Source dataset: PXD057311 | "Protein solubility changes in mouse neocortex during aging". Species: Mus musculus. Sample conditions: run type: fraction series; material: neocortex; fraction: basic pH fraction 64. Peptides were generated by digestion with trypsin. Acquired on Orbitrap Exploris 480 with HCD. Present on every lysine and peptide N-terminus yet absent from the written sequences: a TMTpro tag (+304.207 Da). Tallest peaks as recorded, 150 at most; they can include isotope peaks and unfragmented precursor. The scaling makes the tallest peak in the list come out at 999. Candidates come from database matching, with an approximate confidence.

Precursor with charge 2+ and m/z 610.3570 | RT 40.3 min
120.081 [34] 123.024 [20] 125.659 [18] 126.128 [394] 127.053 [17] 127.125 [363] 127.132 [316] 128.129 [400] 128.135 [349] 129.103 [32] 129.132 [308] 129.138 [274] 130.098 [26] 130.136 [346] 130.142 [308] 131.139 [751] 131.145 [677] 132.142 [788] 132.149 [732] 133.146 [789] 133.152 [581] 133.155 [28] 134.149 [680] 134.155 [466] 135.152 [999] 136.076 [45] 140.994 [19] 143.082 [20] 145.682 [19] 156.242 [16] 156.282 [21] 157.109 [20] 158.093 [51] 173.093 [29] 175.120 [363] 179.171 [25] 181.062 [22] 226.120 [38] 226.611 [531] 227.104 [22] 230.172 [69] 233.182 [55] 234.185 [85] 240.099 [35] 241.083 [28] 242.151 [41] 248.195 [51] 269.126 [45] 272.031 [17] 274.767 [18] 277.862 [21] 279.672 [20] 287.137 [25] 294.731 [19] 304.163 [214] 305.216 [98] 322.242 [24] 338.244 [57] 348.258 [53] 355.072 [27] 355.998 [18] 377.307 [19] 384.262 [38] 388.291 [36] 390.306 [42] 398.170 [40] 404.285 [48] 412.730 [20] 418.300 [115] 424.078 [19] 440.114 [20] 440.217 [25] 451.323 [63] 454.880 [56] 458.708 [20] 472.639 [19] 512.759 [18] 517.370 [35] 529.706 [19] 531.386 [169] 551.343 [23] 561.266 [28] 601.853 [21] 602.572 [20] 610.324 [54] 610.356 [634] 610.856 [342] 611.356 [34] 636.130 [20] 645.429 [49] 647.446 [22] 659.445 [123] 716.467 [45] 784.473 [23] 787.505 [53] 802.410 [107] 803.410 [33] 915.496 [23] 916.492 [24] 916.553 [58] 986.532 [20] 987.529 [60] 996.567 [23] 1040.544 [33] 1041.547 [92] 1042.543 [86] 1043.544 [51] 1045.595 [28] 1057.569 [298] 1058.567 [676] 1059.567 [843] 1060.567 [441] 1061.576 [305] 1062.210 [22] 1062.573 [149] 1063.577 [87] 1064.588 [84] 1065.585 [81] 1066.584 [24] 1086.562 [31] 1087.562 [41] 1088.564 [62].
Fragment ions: 175.120 [y1+]; 304.163 [y2+]; 561.266 [y4+]; 802.410 [y6+]; 418.300 [b1+]; 531.386 [b2+]; 659.445 [b3+]; 787.505 [b4+]; 916.553 [b5+]; 1045.595 [b6+]; 157.109 [y1-H2O+]; 158.093 [y1-NH3+]; 287.137 [y2-NH3+]; 390.306 [a1+]; 610.356 [prec++]; 305.216 [intact tag]; 126.128 [reporter ion]; 127.125 [reporter ion]; 127.132 [reporter ion]; 128.129 [reporter ion]; 128.135 [reporter ion]; 129.132 [reporter ion]; 129.138 [reporter ion]; 130.136 [reporter ion]; 130.142 [reporter ion]; 131.139 [reporter ion]; 131.145 [reporter ion]; 132.142 [reporter ion]; 132.149 [reporter ion]; 133.146 [reporter ion]; 133.152 [reporter ion]; 133.155 [reporter ion]; 134.149 [reporter ion]; 134.155 [reporter ion]; 135.152 [reporter ion]; 610.856 [prec++ M+1]; 611.356 [prec++ M+2]; 803.410 [y6+ M+1]
Match: LLQQEER
Confidence: probable, 95%
Calculated monoisotopic mass: 1218.6893 Da
Mass error: +8.3 ppm
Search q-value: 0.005
From protein: Nucleolar protein 10 (Nol10, Q5RJG1)
Position in protein: 566-572
Organism: Mus musculus
Precursor neutral mass: 1218.699 Da